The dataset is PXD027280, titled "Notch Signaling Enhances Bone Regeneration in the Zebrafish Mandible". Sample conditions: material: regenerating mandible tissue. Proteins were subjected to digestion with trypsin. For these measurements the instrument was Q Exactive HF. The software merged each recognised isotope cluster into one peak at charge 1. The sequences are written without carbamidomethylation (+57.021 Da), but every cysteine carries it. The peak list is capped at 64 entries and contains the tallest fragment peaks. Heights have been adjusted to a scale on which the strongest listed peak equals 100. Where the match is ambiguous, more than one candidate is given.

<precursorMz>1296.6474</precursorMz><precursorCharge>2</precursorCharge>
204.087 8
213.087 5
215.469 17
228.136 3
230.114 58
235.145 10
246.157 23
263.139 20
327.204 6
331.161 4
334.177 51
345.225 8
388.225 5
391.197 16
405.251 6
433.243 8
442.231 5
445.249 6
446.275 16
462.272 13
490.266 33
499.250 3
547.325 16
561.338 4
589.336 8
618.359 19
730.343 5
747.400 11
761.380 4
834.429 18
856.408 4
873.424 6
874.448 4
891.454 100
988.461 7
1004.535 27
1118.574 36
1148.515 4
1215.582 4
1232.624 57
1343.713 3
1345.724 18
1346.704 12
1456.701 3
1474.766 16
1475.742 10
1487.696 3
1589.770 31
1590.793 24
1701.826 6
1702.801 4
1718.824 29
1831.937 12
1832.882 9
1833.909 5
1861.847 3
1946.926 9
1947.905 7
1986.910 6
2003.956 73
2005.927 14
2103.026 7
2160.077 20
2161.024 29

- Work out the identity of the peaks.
  y2 +AR = 246.157, y3 +V = 345.225, y4 +T = 446.275, y5 +T = 547.325, y6 +A = 618.359, y7 +E = 747.400, y8 +S = 834.429, y9 +G = 891.454, y10 +L = 1004.535, y11 +N = 1118.574, y12 +N = 1232.624, y13 +L = 1345.724, y14 +E = 1474.766, y15 +D = 1589.770, y16 +E = 1718.824, y17 +I = 1831.937, y18 +D = 1946.926, y19 +G = 2003.956, y20 +V = 2103.026, y21 +G = 2160.077, b2 +VY = 263.139, b3 +A = 334.177, b4 +V = 433.243, b5 +G = 490.266, b6 +V = 589.336, b8 +GD = 761.380, b16 = 1701.826, y12-NH3 = 1215.582, y19-NH3 = 1986.910, b14-H2O = 1456.701, a2 = 235.145, a4 = 405.251, a5 = 462.272, a6 = 561.338, internal LN = 228.136, internal AVGV = 327.204, internal YAVG = 391.197

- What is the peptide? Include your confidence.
  VYAVGVGDIEDELNNLGSEATTVAR (prob. 99%)

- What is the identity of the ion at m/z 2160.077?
  At m/z 2160.077 the ion is y21, which denotes the last 21 residues (GVGDIEDELNNLGSEATTVAR), charge 1+.

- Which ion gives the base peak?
  The peak at m/z 891.454 is y9: the last 9 residues (GSEATTVAR), charge 1+.

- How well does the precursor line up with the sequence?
  Expected m/z 1296.6430; deviation +3.4 ppm.